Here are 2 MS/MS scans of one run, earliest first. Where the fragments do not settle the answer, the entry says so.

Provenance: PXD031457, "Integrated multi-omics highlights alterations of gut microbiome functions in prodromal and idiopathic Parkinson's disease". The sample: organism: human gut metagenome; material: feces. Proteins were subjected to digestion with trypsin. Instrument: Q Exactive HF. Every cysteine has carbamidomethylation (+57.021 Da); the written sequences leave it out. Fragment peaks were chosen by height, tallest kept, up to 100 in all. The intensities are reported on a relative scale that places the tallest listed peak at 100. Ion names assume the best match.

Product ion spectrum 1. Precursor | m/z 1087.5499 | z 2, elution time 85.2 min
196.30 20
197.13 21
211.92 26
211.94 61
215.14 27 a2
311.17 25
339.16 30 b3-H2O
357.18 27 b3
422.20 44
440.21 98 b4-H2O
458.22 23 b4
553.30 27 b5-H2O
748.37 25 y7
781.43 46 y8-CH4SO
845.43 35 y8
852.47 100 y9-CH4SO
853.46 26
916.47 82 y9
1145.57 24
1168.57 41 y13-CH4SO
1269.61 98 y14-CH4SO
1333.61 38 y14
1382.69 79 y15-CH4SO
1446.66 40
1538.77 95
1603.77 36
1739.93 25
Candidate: EINTIGVLTSGGDAPGM(+15.99)NAAIR with an M+1 precursor
Estimated probability: 65%
Other possibilities: EINTIGVLTSGGDAP(+15.99)GMNAAIR with an M+1 precursor, 25%
These differ only in where the modification sits.

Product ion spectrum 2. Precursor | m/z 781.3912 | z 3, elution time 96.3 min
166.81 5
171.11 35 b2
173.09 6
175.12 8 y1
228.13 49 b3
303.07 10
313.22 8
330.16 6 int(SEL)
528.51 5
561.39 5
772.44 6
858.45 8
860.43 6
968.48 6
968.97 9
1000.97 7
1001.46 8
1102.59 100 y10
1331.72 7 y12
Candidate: GLGLGADDYM(+15.99)TKPFSPSELVAR with an M+2 precursor
Estimated probability: 90%
Other possibilities: none